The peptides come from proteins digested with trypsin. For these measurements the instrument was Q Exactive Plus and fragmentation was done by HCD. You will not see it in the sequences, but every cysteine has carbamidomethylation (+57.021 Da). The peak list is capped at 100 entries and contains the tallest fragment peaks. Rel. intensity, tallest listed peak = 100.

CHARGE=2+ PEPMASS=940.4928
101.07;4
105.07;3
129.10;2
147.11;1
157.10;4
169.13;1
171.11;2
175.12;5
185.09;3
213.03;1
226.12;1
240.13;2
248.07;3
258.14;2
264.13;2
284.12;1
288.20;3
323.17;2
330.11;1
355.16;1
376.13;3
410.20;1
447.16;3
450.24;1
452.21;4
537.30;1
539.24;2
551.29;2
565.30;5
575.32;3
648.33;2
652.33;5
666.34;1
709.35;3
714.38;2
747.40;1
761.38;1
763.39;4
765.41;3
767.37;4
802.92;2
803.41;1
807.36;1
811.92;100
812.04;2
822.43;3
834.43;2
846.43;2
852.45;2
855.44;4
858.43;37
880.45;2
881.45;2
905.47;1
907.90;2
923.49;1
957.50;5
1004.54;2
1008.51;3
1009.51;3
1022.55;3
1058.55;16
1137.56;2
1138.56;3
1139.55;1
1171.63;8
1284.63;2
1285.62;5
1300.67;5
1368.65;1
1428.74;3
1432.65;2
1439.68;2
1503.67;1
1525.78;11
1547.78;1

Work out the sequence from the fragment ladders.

The precursor, m/z 940.4928 with charge state 2+, has neutral mass 1878.971 Da.

y-ion ladder, read starting at the C-terminus, from H2O plus a proton (19.018):
y1 175.12: +156.10 = R
y2 288.20: +113.08 = L/I
y? 575.32: +287.12 = a gap, perhaps T + W
y? 761.38: +186.06 = a gap, perhaps W, or A + D, or E + G
y? 858.43: +97.05 = P
y? 957.50: +99.07 = V
y? 1058.55: +101.05 = T
y? 1171.63: +113.08 = L/I
y? 1300.67: +129.04 = E
y? 1428.74: +128.07 = Q
y? 1525.78: +97.04 = P
Last y -> MH+ (whole peptide): 354.20 = residues not identified by this step

Reading from the N-terminal end, the b series starts at a proton (1.007):
b2 171.11: +170.10 = a gap, perhaps A + V, or G + L/I
b3 258.14: +87.03 = S
b? 709.35: +451.21 = residues not identified by this step
b? 822.43: +113.08 = L/I
b? 923.49: +101.06 = T
b? 1022.55: +99.06 = V

Across the two ladders, b 258.14 to the complement of y 1525.78: 97.07 = P

The steps fix <170.10>SPPQELTVP<186.06><287.12>LR, where a mass stands for residues that they leave open. Mass does not tell L from I, so L stands for either.

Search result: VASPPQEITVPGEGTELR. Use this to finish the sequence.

VA weighs 170.106, for the gap of 170.10.
GE weighs 186.064, for the gap of 186.06.
GTE weighs 287.112, for the gap of 287.12.
Calculated mass 1878.969 Da; observed 1878.971 Da.

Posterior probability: 99%
Annotated peaks:
811.92,y15++
858.43,y8
1058.55,y10
1525.78,y14
1171.63,y11
957.50,y9
565.30,internal PPQEI
1300.67,y12
175.12,y1
452.21,internal PPQE
855.44,y16++
101.07,imm(Q)
763.39,y14++
157.10,internal SP-CO
709.35,b7
288.20,y2
822.43,b8
185.09,internal SP
1428.74,y13
1022.55,b10
575.32,y5
171.11,b2
1004.54,b10-H2O
323.17,internal PPQ
802.92,y15-H2O++
240.13,b3-H2O
846.43,y16-H2O++
258.14,b3
803.41,y15-NH3++
666.34,internal PPQEIT
226.12,internal PQ
284.12,internal PGE
410.20,internal SPPQ
905.47,b9-H2O
761.38,y7
355.16,internal PQE
923.49,b9
Looks chimeric with: SCQAM[Oxidation]FEQIDTTFQR (2+), giving b2 248.07, b3 376.13, b4 447.16, y3 450.24, y4 551.29, y6 767.37, y7 880.45, y8 1008.51